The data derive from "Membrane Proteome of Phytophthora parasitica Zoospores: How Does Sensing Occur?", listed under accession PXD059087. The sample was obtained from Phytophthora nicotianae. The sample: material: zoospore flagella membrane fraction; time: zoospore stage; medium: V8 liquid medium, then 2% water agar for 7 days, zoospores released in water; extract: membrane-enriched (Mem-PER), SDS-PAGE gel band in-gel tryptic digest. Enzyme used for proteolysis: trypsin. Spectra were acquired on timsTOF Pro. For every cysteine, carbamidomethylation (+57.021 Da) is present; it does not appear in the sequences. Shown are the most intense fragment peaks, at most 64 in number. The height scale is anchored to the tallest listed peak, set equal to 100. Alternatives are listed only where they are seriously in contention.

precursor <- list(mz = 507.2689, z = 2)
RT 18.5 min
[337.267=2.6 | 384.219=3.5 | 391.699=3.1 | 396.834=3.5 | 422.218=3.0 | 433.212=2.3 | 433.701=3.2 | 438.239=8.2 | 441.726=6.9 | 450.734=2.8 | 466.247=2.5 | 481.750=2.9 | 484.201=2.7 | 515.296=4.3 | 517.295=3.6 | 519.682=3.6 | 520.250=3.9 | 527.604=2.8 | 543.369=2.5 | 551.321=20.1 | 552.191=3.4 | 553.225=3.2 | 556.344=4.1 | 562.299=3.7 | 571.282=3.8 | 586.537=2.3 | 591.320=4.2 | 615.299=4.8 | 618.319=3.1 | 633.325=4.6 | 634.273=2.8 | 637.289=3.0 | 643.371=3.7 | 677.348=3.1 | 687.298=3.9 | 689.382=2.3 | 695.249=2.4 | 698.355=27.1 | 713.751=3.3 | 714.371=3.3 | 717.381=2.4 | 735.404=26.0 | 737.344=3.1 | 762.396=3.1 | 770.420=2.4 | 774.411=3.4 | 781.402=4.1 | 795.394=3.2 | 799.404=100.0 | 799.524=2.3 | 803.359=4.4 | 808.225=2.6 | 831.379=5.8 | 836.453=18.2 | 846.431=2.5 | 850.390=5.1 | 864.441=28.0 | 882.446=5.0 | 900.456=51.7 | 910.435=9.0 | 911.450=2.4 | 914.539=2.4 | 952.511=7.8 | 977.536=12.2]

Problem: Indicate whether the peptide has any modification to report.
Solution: Yes, the peptide is modified: oxidation on M4.

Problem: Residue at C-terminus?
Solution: Lysine, symbol K.

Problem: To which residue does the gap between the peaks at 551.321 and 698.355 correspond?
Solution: The gap equals 147.034 and corresponds to methionine (M) with oxidation, which has a residue mass of 147.035.

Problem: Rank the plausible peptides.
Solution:
#1 ITTM[+15.9949]IGFSK (secure, 99%)

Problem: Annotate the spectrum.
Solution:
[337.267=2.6 ? | 384.219=3.5 ? | 391.699=3.1 y7-NH3++ | 396.834=3.5 ? | 422.218=3.0 ? | 433.212=2.3 ? | 433.701=3.2 ? | 438.239=8.2 y4 | 441.726=6.9 y8-H2O++ | 450.734=2.8 y8++ | 466.247=2.5 ? | 481.750=2.9 ? | 484.201=2.7 ? | 515.296=4.3 ? | 517.295=3.6 ? | 519.682=3.6 ? | 520.250=3.9 ? | 527.604=2.8 ? | 543.369=2.5 ? | 551.321=20.1 y5 | 552.191=3.4 ? | 553.225=3.2 ? | 556.344=4.1 ? | 562.299=3.7 ? | 571.282=3.8 ? | 586.537=2.3 ? | 591.320=4.2 ? | 615.299=4.8 ? | 618.319=3.1 ? | 633.325=4.6 b6 | 634.273=2.8 ? | 637.289=3.0 ? | 643.371=3.7 ? | 677.348=3.1 ? | 687.298=3.9 ? | 689.382=2.3 ? | 695.249=2.4 ? | 698.355=27.1 y6 | 713.751=3.3 ? | 714.371=3.3 ? | 717.381=2.4 ? | 735.404=26.0 y7-CH4SO | 737.344=3.1 ? | 762.396=3.1 b7-H2O | 770.420=2.4 ? | 774.411=3.4 ? | 781.402=4.1 y7-H2O | 795.394=3.2 ? | 799.404=100.0 y7 | 799.524=2.3 ? | 803.359=4.4 ? | 808.225=2.6 ? | 831.379=5.8 ? | 836.453=18.2 y8-CH4SO | 846.431=2.5 ? | 850.390=5.1 ? | 864.441=28.0 ? | 882.446=5.0 y8-H2O | 900.456=51.7 y8 | 910.435=9.0 ? | 911.450=2.4 ? | 914.539=2.4 ? | 952.511=7.8 ? | 977.536=12.2 ?]

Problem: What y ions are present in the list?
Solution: y4, y5, y6, y7 and y8.

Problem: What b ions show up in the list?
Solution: b6.